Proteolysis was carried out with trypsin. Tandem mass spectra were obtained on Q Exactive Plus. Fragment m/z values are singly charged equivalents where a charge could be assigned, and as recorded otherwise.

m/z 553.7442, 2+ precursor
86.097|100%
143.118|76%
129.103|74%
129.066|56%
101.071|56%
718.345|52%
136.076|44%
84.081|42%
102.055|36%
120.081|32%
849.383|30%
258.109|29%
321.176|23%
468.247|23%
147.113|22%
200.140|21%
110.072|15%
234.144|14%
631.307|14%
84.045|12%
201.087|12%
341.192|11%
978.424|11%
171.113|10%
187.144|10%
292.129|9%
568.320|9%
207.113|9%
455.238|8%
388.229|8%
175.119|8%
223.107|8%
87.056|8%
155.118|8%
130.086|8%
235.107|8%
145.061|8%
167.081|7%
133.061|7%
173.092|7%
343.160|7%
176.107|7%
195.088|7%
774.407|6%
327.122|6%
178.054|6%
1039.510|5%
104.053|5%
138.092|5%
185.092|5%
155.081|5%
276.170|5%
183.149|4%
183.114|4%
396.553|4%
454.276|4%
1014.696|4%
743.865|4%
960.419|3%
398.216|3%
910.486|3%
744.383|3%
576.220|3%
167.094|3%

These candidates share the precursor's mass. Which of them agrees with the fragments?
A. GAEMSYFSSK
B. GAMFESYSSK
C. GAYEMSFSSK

Select A (GAEMSYFSSK). In terms of matched b and y ions, the counts are 10 for A, 5 for B and 7 for C.

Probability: 0.99
Fragment ions:
ion	m/z
y1-H2O	129.10
b2	129.07
a2	101.07
y6	718.35
immonium Y	136.08
immonium K-NH3	84.08
immonium E	102.06
immonium F	120.08
y7	849.38
b3	258.11
y3	321.18
y4	468.25
y1	147.11
y2	234.14
y5	631.31
immonium E-H2O	84.05
y8	978.42
y1-NH3	130.09
immonium M	104.05
y8-H2O	960.42